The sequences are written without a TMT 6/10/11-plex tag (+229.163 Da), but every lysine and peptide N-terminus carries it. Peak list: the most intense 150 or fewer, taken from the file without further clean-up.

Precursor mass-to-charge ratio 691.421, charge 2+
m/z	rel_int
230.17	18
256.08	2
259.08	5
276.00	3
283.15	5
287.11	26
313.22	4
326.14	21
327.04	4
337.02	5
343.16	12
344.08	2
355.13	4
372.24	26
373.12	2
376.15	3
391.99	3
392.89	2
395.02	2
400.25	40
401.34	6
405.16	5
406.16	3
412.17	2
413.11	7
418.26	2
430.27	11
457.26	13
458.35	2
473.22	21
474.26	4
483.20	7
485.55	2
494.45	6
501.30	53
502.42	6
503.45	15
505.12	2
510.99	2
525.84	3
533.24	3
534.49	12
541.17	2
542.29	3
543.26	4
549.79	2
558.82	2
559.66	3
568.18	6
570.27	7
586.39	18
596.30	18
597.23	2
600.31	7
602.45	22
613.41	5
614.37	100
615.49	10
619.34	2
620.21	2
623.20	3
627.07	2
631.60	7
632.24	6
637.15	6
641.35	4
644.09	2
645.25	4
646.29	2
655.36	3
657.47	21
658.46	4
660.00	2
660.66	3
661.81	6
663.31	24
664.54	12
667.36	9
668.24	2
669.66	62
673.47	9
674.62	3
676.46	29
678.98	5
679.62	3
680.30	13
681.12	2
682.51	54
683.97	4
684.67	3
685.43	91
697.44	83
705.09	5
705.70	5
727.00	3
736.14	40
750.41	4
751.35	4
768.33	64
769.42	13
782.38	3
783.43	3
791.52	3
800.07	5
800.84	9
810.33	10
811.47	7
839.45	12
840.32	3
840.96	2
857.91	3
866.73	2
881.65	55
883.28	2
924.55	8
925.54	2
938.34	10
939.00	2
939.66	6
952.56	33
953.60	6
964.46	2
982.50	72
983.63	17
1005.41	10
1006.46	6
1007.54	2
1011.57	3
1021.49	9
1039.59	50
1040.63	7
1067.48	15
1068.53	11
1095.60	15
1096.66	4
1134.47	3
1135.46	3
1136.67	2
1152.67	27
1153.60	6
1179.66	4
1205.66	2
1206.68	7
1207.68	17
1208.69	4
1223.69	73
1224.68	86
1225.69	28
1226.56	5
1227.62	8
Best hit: GLTLAPGLSPAR, 99%
Modified residues: only the fixed ones
Matched intensity: 56%
Cleavages seen: 11 of 11
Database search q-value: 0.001
Taxon: Homo sapiens
Observed mass: 1380.827 Da
Residues the ladder does not order: none
Fragment assignments: 259.08 a1 | 287.11 b1 | 326.14 y3-NH3 | 343.16 y3 | 372.24 a2 | 400.25 b2 | 401.34 b2 isotope | 412.17 y4-H2O | 430.27 y4 | 473.22 a3 | 501.30 b3 | 502.42 b3 isotope | 543.26 y5 | 586.39 a4 | 596.30 b4-H2O | 597.23 b4-H2O isotope | 600.31 y6 | 614.37 b4 | 615.49 b4 isotope | 657.47 a5 | 667.36 b5-H2O | 668.24 b5-H2O isotope | 680.30 y7-NH3 | 681.12 y7-NH3 isotope | 682.51 prec-H2O^2 | 685.43 b5 | 697.44 y7 | 750.41 y8-H2O | 768.33 y8 | 769.42 y8 isotope | 782.38 b6 | 839.45 b7 | 840.32 b7 isotope | 881.65 y9 | 924.55 a8 | 952.56 b8 | 953.60 b8 isotope | 982.50 y10 | 983.63 y10 isotope | 1021.49 b9-H2O | 1039.59 b9 | 1040.63 b9 isotope | 1095.60 y11 | 1096.66 y11 isotope | 1136.67 b10 | 1207.68 b11 | 1208.69 b11 isotope

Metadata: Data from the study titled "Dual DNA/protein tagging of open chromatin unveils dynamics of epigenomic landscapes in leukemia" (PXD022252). Sample species: Homo sapiens. Conditions of this sample: material: nuclear lysate; extract: streptavidin enrichment of biotin-tagged chromatin proteins. Protease used: trypsin. Recorded with CID fragmentation (instrument: LTQ Orbitrap). The fragment scans are low resolution (about ±0.5 m/z).